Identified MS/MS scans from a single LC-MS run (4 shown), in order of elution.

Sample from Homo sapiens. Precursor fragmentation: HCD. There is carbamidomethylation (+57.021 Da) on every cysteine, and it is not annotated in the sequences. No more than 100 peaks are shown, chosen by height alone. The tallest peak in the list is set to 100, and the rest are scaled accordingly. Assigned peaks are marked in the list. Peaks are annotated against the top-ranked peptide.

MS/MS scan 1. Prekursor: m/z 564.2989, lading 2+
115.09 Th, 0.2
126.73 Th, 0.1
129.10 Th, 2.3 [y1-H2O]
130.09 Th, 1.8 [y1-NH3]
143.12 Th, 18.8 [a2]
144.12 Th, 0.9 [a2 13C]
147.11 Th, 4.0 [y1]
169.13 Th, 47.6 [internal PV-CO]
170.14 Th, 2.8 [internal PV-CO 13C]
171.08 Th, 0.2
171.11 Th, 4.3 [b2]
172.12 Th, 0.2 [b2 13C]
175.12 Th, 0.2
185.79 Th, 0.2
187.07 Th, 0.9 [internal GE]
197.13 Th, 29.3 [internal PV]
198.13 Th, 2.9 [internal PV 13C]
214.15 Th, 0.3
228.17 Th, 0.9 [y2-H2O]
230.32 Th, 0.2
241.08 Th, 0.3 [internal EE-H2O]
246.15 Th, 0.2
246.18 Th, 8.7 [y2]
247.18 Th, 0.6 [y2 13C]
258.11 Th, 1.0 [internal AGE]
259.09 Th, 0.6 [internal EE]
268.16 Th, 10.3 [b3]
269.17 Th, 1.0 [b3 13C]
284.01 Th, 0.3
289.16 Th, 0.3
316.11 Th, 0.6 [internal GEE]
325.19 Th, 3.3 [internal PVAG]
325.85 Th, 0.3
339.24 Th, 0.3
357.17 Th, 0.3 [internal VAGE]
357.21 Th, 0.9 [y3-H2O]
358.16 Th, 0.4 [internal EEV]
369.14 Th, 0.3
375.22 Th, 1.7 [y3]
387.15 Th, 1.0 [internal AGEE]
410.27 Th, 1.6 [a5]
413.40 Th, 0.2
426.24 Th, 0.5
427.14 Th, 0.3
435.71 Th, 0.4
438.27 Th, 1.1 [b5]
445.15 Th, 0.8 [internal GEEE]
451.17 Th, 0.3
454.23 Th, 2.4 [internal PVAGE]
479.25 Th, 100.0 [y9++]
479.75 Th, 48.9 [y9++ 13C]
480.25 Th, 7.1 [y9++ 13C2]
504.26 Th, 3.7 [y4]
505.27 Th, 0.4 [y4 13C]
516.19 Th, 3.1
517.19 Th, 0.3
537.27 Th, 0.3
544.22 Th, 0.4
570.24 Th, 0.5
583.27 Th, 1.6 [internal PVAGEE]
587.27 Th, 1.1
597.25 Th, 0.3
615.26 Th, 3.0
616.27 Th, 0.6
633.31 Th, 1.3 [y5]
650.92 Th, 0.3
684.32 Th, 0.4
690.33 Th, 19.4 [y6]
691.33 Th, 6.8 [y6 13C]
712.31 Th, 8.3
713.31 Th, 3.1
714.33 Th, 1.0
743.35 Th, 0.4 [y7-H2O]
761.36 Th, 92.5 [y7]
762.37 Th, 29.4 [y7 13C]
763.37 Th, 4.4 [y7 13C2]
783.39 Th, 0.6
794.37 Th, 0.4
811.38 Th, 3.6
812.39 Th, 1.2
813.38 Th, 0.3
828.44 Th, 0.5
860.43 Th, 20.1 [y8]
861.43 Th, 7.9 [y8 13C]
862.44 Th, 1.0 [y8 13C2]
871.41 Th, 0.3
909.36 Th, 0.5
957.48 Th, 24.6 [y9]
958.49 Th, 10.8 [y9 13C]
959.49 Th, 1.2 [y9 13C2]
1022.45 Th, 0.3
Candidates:
* GIPVAGEEEVK, probability 99%
Protein: CCR4-NOT transcription complex subunit 4 (CNOT4, O95628)
Residues: 538-548
Order not fixed by the main ion series: G1-I2

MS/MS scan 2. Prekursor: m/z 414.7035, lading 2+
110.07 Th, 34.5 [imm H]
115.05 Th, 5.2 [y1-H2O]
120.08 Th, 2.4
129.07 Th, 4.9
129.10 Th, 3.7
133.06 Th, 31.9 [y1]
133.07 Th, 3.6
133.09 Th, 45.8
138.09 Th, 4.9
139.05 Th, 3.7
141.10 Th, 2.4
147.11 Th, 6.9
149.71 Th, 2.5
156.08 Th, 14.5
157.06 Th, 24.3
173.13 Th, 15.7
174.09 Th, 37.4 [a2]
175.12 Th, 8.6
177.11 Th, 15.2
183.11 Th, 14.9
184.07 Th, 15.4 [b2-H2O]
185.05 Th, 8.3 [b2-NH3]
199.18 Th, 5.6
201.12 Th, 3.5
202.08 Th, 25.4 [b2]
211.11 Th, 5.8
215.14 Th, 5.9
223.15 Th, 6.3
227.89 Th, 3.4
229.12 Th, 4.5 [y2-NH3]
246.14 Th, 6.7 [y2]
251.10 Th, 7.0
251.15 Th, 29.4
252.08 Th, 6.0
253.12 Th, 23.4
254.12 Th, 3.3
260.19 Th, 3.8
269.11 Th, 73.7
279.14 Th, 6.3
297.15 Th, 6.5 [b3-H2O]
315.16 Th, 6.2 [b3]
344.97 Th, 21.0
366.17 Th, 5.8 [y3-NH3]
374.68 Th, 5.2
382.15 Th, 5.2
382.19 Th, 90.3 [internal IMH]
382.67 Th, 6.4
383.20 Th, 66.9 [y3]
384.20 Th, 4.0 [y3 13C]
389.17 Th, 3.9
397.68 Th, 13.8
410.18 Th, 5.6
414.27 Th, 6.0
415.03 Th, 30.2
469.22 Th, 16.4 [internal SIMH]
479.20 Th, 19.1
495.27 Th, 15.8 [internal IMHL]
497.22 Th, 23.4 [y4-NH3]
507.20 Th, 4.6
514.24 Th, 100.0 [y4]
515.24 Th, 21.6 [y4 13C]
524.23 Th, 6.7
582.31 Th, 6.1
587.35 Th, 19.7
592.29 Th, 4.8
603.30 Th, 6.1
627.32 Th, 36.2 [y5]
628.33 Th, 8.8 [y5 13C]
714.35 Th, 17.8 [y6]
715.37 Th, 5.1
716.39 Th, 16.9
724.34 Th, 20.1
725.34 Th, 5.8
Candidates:
* NSIMHLN, probability 99%
Protein: CCR4-NOT transcription complex subunit 4 (CNOT4, O95628)
Residues: 506-512
Order not fixed by the main ion series: none

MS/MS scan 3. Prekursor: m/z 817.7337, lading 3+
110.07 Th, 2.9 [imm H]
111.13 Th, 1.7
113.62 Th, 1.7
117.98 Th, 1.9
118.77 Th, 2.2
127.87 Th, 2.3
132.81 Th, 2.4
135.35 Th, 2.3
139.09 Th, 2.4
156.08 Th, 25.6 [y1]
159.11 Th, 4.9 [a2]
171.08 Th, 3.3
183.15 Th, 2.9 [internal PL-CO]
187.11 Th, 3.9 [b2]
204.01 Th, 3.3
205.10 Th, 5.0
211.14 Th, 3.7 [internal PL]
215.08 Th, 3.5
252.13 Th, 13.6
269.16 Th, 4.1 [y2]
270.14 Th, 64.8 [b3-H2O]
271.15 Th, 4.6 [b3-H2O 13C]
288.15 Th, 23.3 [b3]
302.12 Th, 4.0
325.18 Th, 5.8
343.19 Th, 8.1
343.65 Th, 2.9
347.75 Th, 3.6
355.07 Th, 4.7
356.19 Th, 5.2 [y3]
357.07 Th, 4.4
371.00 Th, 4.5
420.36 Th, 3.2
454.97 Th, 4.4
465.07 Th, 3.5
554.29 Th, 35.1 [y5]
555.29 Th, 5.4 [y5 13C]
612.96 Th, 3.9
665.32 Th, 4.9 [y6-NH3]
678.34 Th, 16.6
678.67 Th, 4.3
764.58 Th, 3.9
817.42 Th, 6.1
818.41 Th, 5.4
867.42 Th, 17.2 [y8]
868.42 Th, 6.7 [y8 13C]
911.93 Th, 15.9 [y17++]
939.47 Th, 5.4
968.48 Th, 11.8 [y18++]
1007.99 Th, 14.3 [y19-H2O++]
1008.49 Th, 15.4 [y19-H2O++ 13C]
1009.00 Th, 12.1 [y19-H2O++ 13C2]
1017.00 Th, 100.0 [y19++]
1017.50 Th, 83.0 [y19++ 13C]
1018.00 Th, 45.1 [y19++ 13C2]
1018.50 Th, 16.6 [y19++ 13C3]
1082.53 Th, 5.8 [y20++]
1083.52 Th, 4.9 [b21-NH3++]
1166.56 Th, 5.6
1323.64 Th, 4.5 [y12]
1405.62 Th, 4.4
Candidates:
* VSTMPLSTSSHSLQQGQQPTSLH, probability 99%
Protein: CCR4-NOT transcription complex subunit 4 (CNOT4, O95628)
Residues: 549-571
Order not fixed by the main ion series: V1-S2, S7-H11, S12-Q15, G16-Q18, P19-T20

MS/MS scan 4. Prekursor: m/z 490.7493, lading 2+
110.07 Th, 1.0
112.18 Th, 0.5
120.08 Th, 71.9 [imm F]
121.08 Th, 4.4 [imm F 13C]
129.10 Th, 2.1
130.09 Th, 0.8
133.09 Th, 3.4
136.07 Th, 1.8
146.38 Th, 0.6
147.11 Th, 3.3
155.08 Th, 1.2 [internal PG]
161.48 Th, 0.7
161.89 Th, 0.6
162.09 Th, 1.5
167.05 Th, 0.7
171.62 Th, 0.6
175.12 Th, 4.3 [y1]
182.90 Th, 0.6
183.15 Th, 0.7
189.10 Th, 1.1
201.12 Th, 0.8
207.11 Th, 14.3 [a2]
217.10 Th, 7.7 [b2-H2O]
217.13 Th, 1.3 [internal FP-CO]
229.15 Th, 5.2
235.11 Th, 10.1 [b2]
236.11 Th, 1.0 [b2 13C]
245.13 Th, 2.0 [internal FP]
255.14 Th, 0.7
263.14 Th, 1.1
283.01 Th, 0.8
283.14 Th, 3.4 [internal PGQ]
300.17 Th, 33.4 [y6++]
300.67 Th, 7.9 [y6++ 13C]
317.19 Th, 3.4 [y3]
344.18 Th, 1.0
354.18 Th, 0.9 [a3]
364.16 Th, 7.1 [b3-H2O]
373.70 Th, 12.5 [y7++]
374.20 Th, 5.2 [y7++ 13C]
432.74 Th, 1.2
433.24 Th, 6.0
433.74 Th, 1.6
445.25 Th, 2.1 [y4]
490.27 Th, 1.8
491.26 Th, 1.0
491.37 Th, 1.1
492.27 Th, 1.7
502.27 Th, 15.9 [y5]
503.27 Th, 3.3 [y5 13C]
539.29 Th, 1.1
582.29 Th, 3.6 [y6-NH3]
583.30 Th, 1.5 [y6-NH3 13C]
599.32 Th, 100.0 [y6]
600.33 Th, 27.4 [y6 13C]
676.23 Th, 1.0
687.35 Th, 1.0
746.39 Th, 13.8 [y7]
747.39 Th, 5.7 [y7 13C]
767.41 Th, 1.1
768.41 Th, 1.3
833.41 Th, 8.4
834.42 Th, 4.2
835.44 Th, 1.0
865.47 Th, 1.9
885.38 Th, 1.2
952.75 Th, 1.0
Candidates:
* FSFPGQAAR, probability 99%
Protein: CCR4-NOT transcription complex subunit 4 (CNOT4, O95628)
Residues: 489-497
Order not fixed by the main ion series: F1-S2